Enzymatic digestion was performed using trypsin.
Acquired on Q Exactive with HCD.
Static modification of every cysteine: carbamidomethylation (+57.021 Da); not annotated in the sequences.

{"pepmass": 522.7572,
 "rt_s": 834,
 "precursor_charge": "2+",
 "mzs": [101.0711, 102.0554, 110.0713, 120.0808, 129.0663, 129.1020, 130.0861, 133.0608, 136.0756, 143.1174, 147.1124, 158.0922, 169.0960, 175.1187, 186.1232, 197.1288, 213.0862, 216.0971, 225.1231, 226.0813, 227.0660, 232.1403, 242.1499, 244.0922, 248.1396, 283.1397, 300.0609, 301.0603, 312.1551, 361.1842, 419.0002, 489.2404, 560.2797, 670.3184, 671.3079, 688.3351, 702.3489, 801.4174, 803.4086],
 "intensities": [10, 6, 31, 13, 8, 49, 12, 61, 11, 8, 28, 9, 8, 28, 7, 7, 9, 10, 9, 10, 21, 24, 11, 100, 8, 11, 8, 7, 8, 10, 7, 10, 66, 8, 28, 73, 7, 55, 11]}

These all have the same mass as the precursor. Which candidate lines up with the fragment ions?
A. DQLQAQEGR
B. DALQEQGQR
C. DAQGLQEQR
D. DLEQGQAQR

The answer is A. Matched b and y ions per candidate: 8 for A, 1 for B, 2 for C and 2 for D.

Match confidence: 99%
Fragment matches:
- 101.0711: imm(Q)
- 102.0554: imm(E)
- 158.0922: y1-NH3
- 175.1187: y1
- 216.0971: a2
- 226.0813: b2-H2O
- 227.0660: b2-NH3
- 232.1403: y2
- 242.1499: int(QL)
- 244.0922: b2
- 361.1842: y3
- 489.2404: y4
- 560.2797: y5
- 671.3079: y6-NH3
- 688.3351: y6
- 801.4174: y7